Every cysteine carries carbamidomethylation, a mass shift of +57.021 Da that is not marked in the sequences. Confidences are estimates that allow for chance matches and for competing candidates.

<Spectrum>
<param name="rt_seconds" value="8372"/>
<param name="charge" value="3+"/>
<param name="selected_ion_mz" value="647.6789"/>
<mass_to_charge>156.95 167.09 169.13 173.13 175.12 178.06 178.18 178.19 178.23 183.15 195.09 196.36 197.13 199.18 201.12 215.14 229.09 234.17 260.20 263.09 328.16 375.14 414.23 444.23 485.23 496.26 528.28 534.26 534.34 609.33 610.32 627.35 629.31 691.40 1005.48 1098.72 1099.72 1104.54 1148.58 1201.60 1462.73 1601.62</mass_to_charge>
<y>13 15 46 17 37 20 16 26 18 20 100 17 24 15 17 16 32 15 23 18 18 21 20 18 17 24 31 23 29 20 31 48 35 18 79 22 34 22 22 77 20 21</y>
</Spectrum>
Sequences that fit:
- ISVNNVLPVFD[Dehydrated]NLMQQK, strong, 85%
Chemical formula: C87H141N23O25S; Backbone bonds with an ion: 8 of 16; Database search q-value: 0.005; Taxon: Homo sapiens; Order not shown by the fragments: I1-S2, V3-N4, F10-L13, M14-K17
Ion assignments: 173.13 -> a2, 201.12 -> b2, 328.16 -> internal VNN, 414.23 -> b4, 528.28 -> b5, 534.26 -> y4, 609.33 -> b6-H2O, 610.32 -> b6-NH3, 627.35 -> b6, 1005.48 -> y8, 1104.54 -> y9, 1201.60 -> y10

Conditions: The sample was taken from Homo sapiens. Recorded for this sample: material: retinal pigment epithelium, organelle-enriched fraction; clinical group: early AMD (Minnesota Grading System stage 2). Digestion of the proteins employed trypsin. The data come from Orbitrap Fusion Lumos.